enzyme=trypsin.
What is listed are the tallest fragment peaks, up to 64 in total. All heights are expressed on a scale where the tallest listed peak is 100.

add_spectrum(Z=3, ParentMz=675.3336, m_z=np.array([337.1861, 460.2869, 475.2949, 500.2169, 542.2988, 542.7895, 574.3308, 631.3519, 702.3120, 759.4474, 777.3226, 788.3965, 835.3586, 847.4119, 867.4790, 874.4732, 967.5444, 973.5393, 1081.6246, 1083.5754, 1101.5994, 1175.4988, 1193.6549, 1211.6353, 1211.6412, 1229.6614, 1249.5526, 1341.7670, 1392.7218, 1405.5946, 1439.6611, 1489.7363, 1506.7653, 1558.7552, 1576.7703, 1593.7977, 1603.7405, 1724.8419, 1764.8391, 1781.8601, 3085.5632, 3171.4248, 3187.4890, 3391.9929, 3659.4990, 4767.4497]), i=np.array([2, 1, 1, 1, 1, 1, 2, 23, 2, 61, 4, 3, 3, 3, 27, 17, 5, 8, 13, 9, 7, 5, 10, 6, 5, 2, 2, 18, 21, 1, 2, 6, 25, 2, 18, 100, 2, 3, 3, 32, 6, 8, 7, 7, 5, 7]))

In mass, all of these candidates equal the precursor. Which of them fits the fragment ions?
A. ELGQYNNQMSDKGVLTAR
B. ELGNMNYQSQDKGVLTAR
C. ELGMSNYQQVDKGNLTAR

Answer: C
Series b and y, matched ions: 3 for A, 3 for B and 13 for C.

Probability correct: 0.99
Assignments: 460.2869: y4 | 500.2169: b5-H2O | 542.2988: y10-H2O^2 | 542.7895: y10-NH3^2 | 574.3308: y5 | 631.3519: y6 | 759.4474: y7 | 777.3226: b7-H2O | 788.3965: y14-H2O^2 | 874.4732: y8 | 973.5393: y9 | 1101.5994: y10 | 1211.6412: y11-H2O | 1229.6614: y11 | 1392.7218: y12 | 1489.7363: y13-NH3 | 1506.7653: y13 | 1576.7703: y14-NH3 | 1593.7977: y14 | 1724.8419: y15 | 1764.8391: y16-NH3 | 1781.8601: y16